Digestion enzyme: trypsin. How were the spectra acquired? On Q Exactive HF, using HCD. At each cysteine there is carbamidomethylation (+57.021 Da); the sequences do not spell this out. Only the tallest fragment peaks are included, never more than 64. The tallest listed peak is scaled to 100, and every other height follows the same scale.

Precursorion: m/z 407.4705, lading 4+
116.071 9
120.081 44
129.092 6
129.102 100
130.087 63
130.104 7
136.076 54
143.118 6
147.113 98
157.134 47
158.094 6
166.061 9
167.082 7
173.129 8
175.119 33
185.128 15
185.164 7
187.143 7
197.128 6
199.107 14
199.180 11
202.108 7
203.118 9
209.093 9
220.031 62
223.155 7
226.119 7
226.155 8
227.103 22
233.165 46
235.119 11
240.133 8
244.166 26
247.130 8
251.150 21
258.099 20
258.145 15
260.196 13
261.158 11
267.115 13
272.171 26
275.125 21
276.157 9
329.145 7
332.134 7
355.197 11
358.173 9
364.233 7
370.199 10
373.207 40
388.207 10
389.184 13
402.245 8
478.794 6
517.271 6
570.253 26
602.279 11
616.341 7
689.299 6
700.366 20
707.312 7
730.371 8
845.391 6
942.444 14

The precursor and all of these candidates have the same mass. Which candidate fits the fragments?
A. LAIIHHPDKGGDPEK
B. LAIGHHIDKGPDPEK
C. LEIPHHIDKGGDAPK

A, LAIIHHPDKGGDPEK.

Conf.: confident
Peak identities: y1-H2O = 129.102; y1-NH3 = 130.087; y1-H2O isotope = 130.104; y1 = 147.113; a2 = 157.134; b2 = 185.128; y2-H2O = 258.145; y2 = 276.157; y3-H2O = 355.197; int DKGG = 358.173; int IIH = 364.233; y3 = 373.207; int IHH = 388.207; int PDKGGD = 570.253; y6 = 602.279; y7 = 730.371; y8 = 845.391; y9 = 942.444